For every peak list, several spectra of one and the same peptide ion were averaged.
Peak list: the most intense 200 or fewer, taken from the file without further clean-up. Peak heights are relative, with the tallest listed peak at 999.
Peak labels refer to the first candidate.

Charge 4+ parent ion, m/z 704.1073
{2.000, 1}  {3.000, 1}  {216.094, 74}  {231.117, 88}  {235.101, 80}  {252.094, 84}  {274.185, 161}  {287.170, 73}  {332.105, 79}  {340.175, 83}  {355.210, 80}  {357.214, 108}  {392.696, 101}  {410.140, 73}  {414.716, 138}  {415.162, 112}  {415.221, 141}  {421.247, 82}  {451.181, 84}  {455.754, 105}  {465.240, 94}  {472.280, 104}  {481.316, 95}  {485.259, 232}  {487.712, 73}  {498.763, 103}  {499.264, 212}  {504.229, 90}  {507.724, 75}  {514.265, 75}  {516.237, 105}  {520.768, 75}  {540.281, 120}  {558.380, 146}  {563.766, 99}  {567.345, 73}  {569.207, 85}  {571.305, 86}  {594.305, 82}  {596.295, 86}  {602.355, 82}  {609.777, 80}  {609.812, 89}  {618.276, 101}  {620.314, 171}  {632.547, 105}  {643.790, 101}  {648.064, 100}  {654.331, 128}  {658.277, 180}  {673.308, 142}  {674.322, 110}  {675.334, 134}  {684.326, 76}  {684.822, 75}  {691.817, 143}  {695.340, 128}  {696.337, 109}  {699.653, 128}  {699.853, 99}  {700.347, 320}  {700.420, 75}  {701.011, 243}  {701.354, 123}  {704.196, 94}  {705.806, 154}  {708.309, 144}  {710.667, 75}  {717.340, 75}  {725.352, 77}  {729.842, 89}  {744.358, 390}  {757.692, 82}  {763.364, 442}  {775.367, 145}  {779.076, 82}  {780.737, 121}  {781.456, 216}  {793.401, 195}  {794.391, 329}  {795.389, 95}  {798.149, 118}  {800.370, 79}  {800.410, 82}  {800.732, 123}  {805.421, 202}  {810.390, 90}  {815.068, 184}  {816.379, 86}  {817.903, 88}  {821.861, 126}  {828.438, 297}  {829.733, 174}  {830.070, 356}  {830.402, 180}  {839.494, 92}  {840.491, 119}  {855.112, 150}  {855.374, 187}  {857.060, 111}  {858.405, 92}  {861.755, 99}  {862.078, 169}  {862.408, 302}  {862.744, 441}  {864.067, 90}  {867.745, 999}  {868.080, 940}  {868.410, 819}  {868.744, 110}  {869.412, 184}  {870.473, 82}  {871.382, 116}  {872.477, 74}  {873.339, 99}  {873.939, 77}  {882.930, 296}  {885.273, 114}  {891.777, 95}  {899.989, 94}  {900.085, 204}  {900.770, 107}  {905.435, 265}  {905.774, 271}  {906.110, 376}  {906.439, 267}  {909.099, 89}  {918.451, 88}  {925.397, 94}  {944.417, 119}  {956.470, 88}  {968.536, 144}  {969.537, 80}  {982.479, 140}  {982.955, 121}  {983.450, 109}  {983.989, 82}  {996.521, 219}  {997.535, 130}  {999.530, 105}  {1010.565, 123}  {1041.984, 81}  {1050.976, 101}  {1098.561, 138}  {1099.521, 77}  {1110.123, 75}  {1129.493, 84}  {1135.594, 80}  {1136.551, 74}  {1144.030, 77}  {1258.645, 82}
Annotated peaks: 781.456 -> y(7), 455.754 -> y(8)++ +E, 800.410 -> y(14)++, 873.939 -> y(15)++ +F, 982.479 -> y(17)++ +GC[Carbamidomethyl], 1050.976 -> y(18)++ +H, 701.011 -> y(18)+++, 1144.030 -> y(20)++ +VS, 800.732 -> y(21)+++ +I, 829.733 -> y(22)+++ +S, 867.745 -> y(23)+++ +N, 905.435 -> y(24)+++ +L, 540.281 -> y(10)-NH3++, 620.314 -> y(11)-NH3++, 684.326 -> y(12)-H2O++, 1041.984 -> y(18)-H2O++, 699.853 -> parent-NH3++++, 684.822 -> y(12)-H2O++ isotope, 701.354 -> y(18)+++ isotope, 830.070 -> y(22)+++ isotope, 830.402 -> y(22)+++ 2nd isotope, 868.080 -> y(23)+++ isotope, 868.410 -> y(23)+++ 2nd isotope, 868.744 -> y(23)+++ 3rd isotope, 905.774 -> y(24)+++ isotope, 906.110 -> y(24)+++ 2nd isotope, 906.439 -> y(24)+++ 3rd isotope
Candidate: VLNSIVSHGC[Carbamidomethyl]FLTEC[Carbamidomethyl]SVEHSVIGIR
Confidence: 0.90
Molecular formula: C121H197N35O38S2 | Calculated mass: 2812.4000 Da | Bond coverage: 11 of 24

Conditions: The sample originates from Zea mays. Ion dissociation was performed by CID.